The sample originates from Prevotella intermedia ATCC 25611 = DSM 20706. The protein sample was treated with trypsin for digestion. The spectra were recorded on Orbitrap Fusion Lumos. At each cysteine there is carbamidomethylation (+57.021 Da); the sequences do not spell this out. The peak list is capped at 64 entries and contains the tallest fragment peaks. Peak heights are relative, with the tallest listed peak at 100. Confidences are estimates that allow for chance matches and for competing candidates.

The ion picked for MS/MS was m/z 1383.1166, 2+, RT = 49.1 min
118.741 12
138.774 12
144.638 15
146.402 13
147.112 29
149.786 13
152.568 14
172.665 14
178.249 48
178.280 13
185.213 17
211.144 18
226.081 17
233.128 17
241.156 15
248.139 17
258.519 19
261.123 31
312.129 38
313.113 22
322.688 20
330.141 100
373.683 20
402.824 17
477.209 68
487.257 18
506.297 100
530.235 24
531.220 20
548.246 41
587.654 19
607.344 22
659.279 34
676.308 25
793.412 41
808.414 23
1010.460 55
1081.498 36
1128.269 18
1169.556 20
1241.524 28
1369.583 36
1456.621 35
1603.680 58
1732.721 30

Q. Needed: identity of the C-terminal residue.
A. Lysine, written K.

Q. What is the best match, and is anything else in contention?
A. {"NSQFAQPLFEFSGACAGCGETPYVK": 0.99}

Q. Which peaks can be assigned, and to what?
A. b3+ 330.141 | y4+ 506.297 | b4+ 477.209 | y15+ 1603.680 | y9+ 1010.460 | b5+ 548.246 | y7+ 793.412 | b3-H2O+ 312.129 | y13+ 1369.583 | y10+ 1081.498 | y14+ 1456.621 | b6-NH3+ 659.279 | int(PY) 261.123 | y16+ 1732.721 | y1+ 147.112 | y11+ 1241.524 | b6+ 676.308 | b5-H2O+ 530.235 | y5+ 607.344 | b3-NH3+ 313.113 | b5-NH3+ 531.220 | int(PL) 211.144 | int(PLFE) 487.257 | int(PY-CO) 233.128

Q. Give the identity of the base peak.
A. Peak at m/z 330.141, assigned b3+: the first 3 residues (NSQ), charge 1+.